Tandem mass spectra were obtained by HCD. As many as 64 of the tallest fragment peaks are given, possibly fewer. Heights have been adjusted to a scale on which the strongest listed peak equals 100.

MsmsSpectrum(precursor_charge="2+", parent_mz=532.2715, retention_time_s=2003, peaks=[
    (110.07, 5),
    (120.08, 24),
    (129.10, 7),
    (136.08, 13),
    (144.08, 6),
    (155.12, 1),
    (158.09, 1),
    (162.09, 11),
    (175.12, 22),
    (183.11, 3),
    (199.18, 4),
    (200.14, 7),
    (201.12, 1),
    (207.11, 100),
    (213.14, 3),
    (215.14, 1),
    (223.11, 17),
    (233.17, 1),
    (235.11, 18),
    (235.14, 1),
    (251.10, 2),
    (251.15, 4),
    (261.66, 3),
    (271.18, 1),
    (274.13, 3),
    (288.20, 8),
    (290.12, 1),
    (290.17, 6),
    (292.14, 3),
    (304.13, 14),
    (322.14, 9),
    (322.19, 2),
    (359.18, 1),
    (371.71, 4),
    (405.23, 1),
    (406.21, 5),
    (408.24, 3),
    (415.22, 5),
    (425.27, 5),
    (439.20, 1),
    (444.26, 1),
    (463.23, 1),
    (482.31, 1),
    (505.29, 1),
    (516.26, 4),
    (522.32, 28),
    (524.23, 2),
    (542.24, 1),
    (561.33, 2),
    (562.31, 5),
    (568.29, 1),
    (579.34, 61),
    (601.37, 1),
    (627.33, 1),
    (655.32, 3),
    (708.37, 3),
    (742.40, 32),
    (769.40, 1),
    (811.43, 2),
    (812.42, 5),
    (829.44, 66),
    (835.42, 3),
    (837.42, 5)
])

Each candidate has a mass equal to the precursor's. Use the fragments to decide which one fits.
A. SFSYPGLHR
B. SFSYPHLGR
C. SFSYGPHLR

Result: C, SFSYGPHLR. Per candidate, the matched b and y ions number 10 for A, 9 for B and 13 for C.

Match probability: 99%
Fragment assignments: 175.12: y1, 288.20: y2, 425.27: y3, 522.32: y4, 261.66: y4 2+, 579.34: y5, 290.17: y5 2+, 742.40: y6, 371.71: y6 2+, 829.44: y7, 415.22: y7 2+, 235.11: b2, 322.14: b3, 158.09: y1-NH3, 271.18: y2-NH3, 408.24: y3-NH3, 505.29: y4-NH3, 562.31: y5-NH3, 811.43: y7-H2O, 406.21: y7-H2O 2+, 304.13: b3-H2O, 207.11: a2, 223.11: int SY-CO, 251.10: int SY, 251.15: int HL, 292.14: int GPH, 405.23: int GPHL, 110.07: imm. H, 120.08: imm. F, 136.08: imm. Y